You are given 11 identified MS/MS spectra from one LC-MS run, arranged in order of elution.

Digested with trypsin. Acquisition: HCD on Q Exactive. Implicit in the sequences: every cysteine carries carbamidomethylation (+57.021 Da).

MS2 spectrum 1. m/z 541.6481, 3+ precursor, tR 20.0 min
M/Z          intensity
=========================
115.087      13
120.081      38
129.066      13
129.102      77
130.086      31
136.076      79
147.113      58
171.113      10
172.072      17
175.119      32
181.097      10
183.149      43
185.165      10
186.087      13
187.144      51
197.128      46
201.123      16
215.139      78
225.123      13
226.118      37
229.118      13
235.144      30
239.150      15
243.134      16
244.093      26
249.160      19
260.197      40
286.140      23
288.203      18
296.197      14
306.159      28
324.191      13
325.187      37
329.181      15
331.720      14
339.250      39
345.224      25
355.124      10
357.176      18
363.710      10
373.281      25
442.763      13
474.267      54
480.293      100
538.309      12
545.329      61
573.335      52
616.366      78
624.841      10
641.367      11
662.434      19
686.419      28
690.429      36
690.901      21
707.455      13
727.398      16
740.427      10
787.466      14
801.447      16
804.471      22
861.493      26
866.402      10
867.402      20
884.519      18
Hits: {"ELVRPINGQAGDLLK": "99%"}
Elemental formula: C71H123N21O22
Identified fragments: 129.07: AG internal; 129.10: y1-H2O; 130.09: y1-NH3; 147.11: y1; 172.07: NG internal; 186.09: GQ internal; 187.14: y3++; 201.12: DL-CO internal; 215.14: a2; 225.12: b2-H2O; 229.12: DL internal; 243.13: b2; 244.09: AGD internal; 260.20: y2; 286.14: GDL internal; 324.19: b3-H2O; 325.19: PIN internal; 357.18: AGDL internal; 363.71: y7-H2O++; 373.28: y3; 480.29: b4-H2O; 545.33: y5; 616.37: y6; 641.37: y12++; 690.43: b6-H2O; 690.90: y13++; 727.40: y7-NH3; 801.45: y8; 804.47: b7-H2O; 861.49: b8-H2O
Likely co-fragmented peptide: KVPQVSTPTLVEVAR (3+, m/z 541.99): 175.12: y1; 345.22: y3; 474.27: y4; 573.34: y5; 686.42: y6; 740.43: b7; 787.47: y7; 884.52: y8

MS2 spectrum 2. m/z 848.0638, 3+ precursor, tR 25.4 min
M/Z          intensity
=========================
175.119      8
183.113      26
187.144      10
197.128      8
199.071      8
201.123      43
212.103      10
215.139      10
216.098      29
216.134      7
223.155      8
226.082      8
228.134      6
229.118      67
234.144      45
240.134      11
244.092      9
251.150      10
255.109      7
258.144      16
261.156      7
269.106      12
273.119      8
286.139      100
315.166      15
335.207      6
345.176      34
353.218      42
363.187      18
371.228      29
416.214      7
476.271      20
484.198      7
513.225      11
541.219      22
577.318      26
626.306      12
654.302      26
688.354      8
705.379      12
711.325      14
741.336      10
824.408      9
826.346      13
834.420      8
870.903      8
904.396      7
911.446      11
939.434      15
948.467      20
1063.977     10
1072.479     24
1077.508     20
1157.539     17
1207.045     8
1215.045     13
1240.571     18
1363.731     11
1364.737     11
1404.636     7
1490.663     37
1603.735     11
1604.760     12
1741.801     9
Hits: {"IDGIGSQMHISYYENEQTLESK": "99%"}
Elemental formula: C109H168N28O40S
Identified fragments: 187.14: TL-CO internal; 197.13: TL-H2O internal; 201.12: a2; 215.14: TL internal; 216.10: SQ internal; 216.13: y2-H2O; 223.16: HI-CO internal; 226.08: EN-H2O internal; 228.13: GIG internal; 229.12: b2; 234.14: y2; 244.09: EN internal; 251.15: HI internal; 255.11: GSQ-H2O internal; 258.14: a3; 269.11: MH internal; 273.12: GSQ internal; 286.14: b3; 315.17: GIGS internal; 345.18: y3-H2O; 363.19: y3; 476.27: y4; 484.20: SQMH internal; 577.32: y5; 654.30: b7-NH3; 688.35: y6-NH3; 705.38: y6; 834.42: y7; 870.90: y14++; 939.43: b9; 948.47: y8; 1063.98: y18-NH3++; 1072.48: y18++; 1077.51: y9; 1157.54: y20++; 1215.05: y21++; 1240.57: y10; 1490.66: y12; 1603.74: y13

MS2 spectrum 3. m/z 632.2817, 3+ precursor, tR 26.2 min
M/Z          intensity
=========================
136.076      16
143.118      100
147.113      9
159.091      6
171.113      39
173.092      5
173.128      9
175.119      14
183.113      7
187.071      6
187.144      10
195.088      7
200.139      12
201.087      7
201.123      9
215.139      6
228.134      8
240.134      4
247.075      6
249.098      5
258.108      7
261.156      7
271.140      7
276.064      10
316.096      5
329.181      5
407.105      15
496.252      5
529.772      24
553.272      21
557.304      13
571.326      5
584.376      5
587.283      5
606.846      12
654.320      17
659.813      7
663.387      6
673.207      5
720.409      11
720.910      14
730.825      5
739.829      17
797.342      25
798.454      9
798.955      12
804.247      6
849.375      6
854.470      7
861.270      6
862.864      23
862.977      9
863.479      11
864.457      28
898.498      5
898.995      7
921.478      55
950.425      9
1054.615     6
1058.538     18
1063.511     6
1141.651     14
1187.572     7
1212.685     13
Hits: {"GIMDCMEHGPLTGSYAR": "99%"}
Elemental formula: C78H123N23O26S3
Identified fragments: 136.08: imm(Y); 143.12: a2; 171.11: b2; 175.12: y1; 187.14: LT-CO internal; 195.09: HG internal; 215.14: LT internal; 247.08: MD internal; 276.06: DC internal; 407.11: MDC internal; 496.25: y4; 529.77: y10++; 553.27: y5; 654.32: y6; 659.81: y12++; 730.83: y13-H2O++; 739.83: y13++; 797.34: y14++; 862.86: y15++; 864.46: y8; 921.48: y9; 1058.54: y10; 1187.57: y11

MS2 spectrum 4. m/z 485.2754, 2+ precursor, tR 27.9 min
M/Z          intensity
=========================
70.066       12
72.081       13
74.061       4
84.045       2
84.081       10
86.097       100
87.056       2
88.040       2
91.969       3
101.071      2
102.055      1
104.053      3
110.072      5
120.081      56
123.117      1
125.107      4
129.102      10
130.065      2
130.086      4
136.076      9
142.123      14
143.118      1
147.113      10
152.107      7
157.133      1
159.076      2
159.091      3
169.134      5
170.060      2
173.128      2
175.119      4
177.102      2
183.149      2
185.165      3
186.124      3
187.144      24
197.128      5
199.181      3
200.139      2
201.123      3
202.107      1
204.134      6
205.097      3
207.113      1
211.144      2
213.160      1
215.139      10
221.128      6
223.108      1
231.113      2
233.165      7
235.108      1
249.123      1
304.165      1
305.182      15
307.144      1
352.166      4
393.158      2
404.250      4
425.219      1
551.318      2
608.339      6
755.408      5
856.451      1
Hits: {"LTFGFVTGK": "99%"}
Elemental formula: C47H72N10O12
Identified fragments: 72.08: imm(V); 74.06: imm(T); 84.08: imm(K-NH3); 86.10: imm(L/I); 120.08: imm(F); 129.10: y1-H2O; 130.09: y1-NH3; 147.11: y1; 159.08: TG internal; 173.13: VT-CO internal; 177.10: FG-CO internal; 186.12: y2-H2O; 187.14: a2; 197.13: b2-H2O; 201.12: VT internal; 204.13: y2; 205.10: FG internal; 215.14: b2; 221.13: TF-CO internal; 231.11: TF-H2O internal; 249.12: TF internal; 304.17: GFV internal; 305.18: y3; 352.17: FGF internal; 404.25: y4; 551.32: y5; 608.34: y6; 755.41: y7; 856.45: y8

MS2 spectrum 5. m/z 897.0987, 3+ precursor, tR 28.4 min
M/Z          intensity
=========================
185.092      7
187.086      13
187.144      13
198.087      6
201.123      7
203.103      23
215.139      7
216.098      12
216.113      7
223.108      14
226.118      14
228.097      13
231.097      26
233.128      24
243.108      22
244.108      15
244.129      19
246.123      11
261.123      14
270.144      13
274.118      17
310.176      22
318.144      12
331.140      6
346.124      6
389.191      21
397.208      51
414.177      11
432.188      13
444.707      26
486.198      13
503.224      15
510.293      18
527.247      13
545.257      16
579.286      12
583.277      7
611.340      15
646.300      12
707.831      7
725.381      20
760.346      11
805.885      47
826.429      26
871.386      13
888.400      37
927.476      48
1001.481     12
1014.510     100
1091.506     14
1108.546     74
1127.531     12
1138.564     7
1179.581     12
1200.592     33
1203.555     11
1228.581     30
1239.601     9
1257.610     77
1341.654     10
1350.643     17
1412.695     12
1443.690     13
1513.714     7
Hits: {"TEDKATNQIGTSWGWSTTNTLSYK": "99%"}
Elemental formula: C117H177N31O42
Identified fragments: 187.14: TL-CO internal; 198.09: TN-H2O internal; 201.12: LS internal; 203.10: a2; 215.14: TL internal; 216.10: TN internal; 216.11: WG-CO internal; 231.10: b2; 243.11: NQ internal; 244.11: WG internal; 244.13: DK internal; 246.12: SW-CO internal; 274.12: SW internal; 310.18: y2; 331.14: SWG internal; 346.12: b3; 397.21: y3; 432.19: GTSW internal; 444.71: b8++; 510.29: y4; 527.25: b5-H2O; 545.26: b5; 611.34: y5; 646.30: b6; 707.83: b13-H2O++; 725.38: y6; 760.35: b7; 826.43: y7; 871.39: b8-NH3; 888.40: b8; 927.48: y8; 1001.48: b9; 1014.51: y9; 1200.59: y10; 1228.58: b12-H2O; 1239.60: y11-H2O; 1257.61: y11; 1443.69: y12

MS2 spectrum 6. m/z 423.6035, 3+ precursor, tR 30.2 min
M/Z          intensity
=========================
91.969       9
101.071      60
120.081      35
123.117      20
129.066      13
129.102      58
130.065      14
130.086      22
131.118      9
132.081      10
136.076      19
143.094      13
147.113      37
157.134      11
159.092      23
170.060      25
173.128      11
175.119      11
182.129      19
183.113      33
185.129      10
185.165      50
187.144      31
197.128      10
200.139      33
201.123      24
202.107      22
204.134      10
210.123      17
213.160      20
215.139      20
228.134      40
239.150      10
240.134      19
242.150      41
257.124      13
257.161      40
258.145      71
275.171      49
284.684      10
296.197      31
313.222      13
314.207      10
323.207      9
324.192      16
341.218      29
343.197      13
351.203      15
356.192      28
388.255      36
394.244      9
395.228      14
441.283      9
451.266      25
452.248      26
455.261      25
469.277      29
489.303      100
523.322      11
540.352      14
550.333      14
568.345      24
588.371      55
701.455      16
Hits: {"QVIAGVLVTLQK": "99%"}
Elemental formula: C58H105N15O16
Identified fragments: 101.07: a1; 129.07: AG internal; 129.10: y1-H2O; 130.09: y1-NH3; 147.11: y1; 157.13: IA-CO internal; 173.13: VT-CO internal; 183.11: VT-H2O internal; 185.13: IA internal; 185.17: VI-CO internal; 187.14: TL-CO internal; 197.13: TL-H2O internal; 200.14: a2; 201.12: VT internal; 210.12: b2-H2O; 213.16: VI internal; 215.14: TL internal; 228.13: b2; 242.15: LQ internal; 257.16: y2-H2O; 258.15: y2-NH3; 275.17: y2; 296.20: LVT-H2O internal; 313.22: a3; 314.21: LVT internal; 323.21: b3-H2O; 324.19: b3-NH3; 341.22: b3; 343.20: TLQ internal; 388.26: y3; 394.24: b4-H2O; 395.23: b4-NH3; 441.28: a5; 451.27: b5-H2O; 452.25: b5-NH3; 469.28: b5; 489.30: y4; 540.35: a6; 550.33: b6-H2O; 568.35: b6; 588.37: y5; 701.46: y6

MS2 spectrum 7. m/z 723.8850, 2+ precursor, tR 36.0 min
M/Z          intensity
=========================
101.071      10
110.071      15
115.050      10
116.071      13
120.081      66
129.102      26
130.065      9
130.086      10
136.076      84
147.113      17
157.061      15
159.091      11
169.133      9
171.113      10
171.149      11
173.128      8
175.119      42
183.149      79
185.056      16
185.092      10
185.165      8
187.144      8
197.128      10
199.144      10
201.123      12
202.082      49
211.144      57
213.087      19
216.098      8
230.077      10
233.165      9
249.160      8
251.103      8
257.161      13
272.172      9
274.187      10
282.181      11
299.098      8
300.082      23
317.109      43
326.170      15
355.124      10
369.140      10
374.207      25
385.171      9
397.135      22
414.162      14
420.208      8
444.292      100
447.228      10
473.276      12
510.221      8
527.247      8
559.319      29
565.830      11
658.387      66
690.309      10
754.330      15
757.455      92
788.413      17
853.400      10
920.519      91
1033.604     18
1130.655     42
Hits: {"SNDPLYVVDGIVR": "99%"}
Elemental formula: C64H103N17O21
Identified fragments: 136.08: imm(Y); 171.11: GI internal; 171.15: VV-CO internal; 175.12: y1; 183.15: PL-CO internal; 185.06: b2-NH3; 185.09: DP-CO internal; 199.14: VV internal; 202.08: b2; 211.14: PL internal; 213.09: DP internal; 230.08: ND internal; 257.16: y2-NH3; 274.19: y2; 299.10: b3-H2O; 300.08: b3-NH3; 317.11: b3; 326.17: DPL internal; 374.21: PLY internal; 397.14: b4-NH3; 414.16: b4; 444.29: y4; 473.28: PLYV internal; 510.22: b5-NH3; 527.25: b5; 559.32: y5; 565.83: y10++; 658.39: y6; 690.31: b6; 757.46: y7; 920.52: y8; 1033.60: y9; 1130.66: y10

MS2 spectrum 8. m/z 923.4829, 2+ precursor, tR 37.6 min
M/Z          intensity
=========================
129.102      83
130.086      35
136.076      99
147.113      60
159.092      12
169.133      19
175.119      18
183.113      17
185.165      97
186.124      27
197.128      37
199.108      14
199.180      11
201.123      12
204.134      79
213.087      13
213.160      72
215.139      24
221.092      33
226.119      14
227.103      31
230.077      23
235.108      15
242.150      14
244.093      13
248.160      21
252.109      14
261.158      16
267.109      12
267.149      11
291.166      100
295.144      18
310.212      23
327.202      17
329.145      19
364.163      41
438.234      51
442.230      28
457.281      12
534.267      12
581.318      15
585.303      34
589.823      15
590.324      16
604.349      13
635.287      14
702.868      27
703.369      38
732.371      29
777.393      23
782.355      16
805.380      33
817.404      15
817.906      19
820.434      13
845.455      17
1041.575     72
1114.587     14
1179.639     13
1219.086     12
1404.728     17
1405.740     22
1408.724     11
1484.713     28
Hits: {"IVNDPEHPVLFFFSGK": "99%"}
Elemental formula: C89H128N20O23
Identified fragments: 129.10: y1-H2O; 130.09: y1-NH3; 147.11: y1; 169.13: PV-CO internal; 185.17: a2; 186.12: y2-H2O; 197.13: PV internal; 199.11: PE-CO internal; 204.13: y2; 213.09: DP internal; 213.16: b2; 227.10: PE internal; 230.08: ND internal; 235.11: FS internal; 261.16: LF internal; 267.11: EH internal; 267.15: FF-CO internal; 291.17: y3; 295.14: FF internal; 310.21: PVL internal; 327.20: b3; 329.15: VND internal; 364.16: PEH internal; 438.23: y4; 442.23: b4; 457.28: PVLF internal; 585.30: y5; 589.82: y10++; 590.32: y10++ isotope; 604.35: PVLFF internal; 702.87: y12++; 703.37: y12++ isotope; 732.37: y6; 777.39: a7; 805.38: b7; 817.40: y14++; 817.91: y14++ isotope; 845.46: y7; 1041.58: y9; 1114.59: b10; 1404.73: y12; 1405.74: y12 isotope; 1408.72: b12

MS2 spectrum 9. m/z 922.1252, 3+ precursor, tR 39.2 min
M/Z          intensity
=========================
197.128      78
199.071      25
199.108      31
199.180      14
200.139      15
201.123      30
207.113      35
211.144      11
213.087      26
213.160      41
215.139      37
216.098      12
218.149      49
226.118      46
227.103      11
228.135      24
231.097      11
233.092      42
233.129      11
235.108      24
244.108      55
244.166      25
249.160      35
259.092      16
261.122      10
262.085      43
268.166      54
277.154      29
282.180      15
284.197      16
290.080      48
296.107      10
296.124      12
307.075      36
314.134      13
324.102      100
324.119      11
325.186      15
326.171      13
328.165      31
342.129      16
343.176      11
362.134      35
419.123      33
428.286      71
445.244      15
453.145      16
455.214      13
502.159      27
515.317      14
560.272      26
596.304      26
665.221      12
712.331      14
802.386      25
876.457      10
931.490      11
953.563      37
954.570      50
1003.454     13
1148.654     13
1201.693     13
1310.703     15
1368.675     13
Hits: {"YCEETIVDPTFVYGHPVEISPLAK": "90%"}
Elemental formula: C127H190N28O39S
Identified fragments: 200.14: y2-H2O; 201.12: y2-NH3; 218.15: y2; 249.16: y5-H2O++; 282.18: PLA internal; 296.11: a2; 296.12: DPT-H2O internal; 314.13: DPT internal; 324.10: b2; 326.17: PVE internal; 419.12: CEE internal; 428.29: y4; 445.24: PTFV internal; 453.15: b3; 515.32: y5; 665.22: b5-H2O; 953.56: y9; 1310.70: y12

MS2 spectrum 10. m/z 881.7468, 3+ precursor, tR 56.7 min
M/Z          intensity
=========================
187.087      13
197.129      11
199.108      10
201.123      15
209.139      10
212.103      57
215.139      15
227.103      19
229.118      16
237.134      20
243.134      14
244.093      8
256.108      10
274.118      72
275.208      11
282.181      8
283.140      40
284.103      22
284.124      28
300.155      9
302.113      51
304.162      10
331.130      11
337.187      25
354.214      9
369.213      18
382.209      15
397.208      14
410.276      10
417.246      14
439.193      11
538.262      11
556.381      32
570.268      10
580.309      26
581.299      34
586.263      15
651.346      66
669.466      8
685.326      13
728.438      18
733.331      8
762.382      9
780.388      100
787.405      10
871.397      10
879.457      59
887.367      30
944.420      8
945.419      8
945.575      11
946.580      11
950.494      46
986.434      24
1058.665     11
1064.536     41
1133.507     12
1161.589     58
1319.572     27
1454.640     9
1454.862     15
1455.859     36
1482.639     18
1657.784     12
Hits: {"DWFSDVHVFGEYPNAVEAYIER": "99%"}
Elemental formula: C123H167N29O37
Identified fragments: 201.12: VE-CO internal; 209.14: VH-CO internal; 212.10: PN internal; 215.14: IE-CO internal; 229.12: VE internal; 237.13: VH internal; 243.13: IE internal; 274.12: a2; 283.14: PNA internal; 284.10: b2-H2O; 300.16: AVE internal; 302.11: b2; 304.16: y2; 382.21: PNAV internal; 417.25: y3; 439.19: SDVH internal; 580.31: y4; 581.30: y10++; 651.35: y5; 762.38: y6-H2O; 780.39: y6; 879.46: y7; 887.37: b7; 950.49: y8; 986.43: b8; 1064.54: y9; 1133.51: b9; 1161.59: y10; 1319.57: b11; 1454.64: a12; 1482.64: b12; 1657.78: y14
Likely co-fragmented peptide: AAEGNNFGTVLIPEGLIEFIPAIKK (3+, m/z 881.16): 275.21: y2; 556.38: y5; 669.47: y6; 945.58: y8; 1058.67: y9; 1454.86: y13

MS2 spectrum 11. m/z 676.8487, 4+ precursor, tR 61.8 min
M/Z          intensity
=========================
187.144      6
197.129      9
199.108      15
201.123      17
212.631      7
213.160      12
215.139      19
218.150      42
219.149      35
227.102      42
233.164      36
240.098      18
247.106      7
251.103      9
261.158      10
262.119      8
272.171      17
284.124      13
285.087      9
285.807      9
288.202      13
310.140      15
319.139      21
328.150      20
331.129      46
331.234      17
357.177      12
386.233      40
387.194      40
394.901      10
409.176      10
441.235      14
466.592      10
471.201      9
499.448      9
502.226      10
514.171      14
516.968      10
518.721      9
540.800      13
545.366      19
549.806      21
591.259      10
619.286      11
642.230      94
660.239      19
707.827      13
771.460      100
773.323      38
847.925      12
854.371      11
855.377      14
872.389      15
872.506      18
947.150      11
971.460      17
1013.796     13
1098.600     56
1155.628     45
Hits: {"EQGCNALVVFLGNFGPETPETLIAK": "90%"}
Elemental formula: C121H190N30O38S
Identified fragments: 187.14: TL-CO internal; 197.13: TL-H2O internal; 199.11: TP internal; 201.12: y2-NH3; 213.16: LV internal; 215.14: TL internal; 218.15: y2; 227.10: PE internal; 233.16: FL-CO internal; 240.10: b2-H2O; 261.16: FL internal; 262.12: NF internal; 284.12: GPE internal; 310.14: PET-H2O internal; 319.14: GNF internal; 328.15: PET internal; 331.23: y3; 386.23: y7++; 441.24: PETL internal; 540.80: y10-H2O++; 545.37: y5; 549.81: y10++; 642.23: b6-H2O; 660.24: b6; 771.46: y7; 773.32: b7; 872.39: b8; 872.51: y8; 971.46: b9; 1098.60: y10; 1155.63: y11